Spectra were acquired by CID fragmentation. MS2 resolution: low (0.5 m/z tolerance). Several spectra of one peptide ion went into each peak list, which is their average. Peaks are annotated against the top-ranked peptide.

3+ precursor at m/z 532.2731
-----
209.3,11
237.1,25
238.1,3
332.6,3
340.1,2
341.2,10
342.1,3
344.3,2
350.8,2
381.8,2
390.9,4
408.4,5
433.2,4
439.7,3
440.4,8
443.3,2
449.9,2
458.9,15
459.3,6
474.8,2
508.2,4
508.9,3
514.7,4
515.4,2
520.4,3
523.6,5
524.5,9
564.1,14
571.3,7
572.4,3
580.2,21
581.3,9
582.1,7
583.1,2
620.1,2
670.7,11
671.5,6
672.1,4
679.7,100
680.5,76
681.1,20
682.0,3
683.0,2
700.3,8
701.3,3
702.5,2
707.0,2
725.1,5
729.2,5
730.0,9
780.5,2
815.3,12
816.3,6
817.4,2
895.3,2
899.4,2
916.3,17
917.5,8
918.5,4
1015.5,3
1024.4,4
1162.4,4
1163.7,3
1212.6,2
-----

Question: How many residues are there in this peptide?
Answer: It has 14 residues.

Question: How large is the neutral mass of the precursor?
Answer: (m/z − 1.00728) × 3 = 1593.797 Da.

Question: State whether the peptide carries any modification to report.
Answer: Negative.

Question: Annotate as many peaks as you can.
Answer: 341.2 y3 +GHK, 571.3 y5 +MV, 700.3 y6 +E, 815.3 y7 +D, 408.4 y7++, 916.3 y8 +T, 458.9 y8++, 1015.5 y9 +V, 508.2 y9++, 679.7 y12++ +PVF, 237.1 b2 +HV, 433.2 b4 +PV, 580.2 b5 +F, 780.5 b7 +VT, 390.9 b7++, 1024.4 b9 +DE, 572.4 y5 M+1, 581.3 b5 M+1, 701.3 y6 M+1, 816.3 y7 M+1

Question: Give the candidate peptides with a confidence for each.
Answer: HVPVFVTDEMVGHK - 0.99

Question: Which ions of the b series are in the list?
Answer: b2, b4, b5, b7 and b9.

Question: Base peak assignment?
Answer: mz=679.7; ion=y12++; description=the last 12 residues (PVFVTDEMVGHK), charge 2+

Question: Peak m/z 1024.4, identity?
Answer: The ion at m/z 1024.4 is b9, corresponding to the first 9 residues (HVPVFVTDE), charge 1+.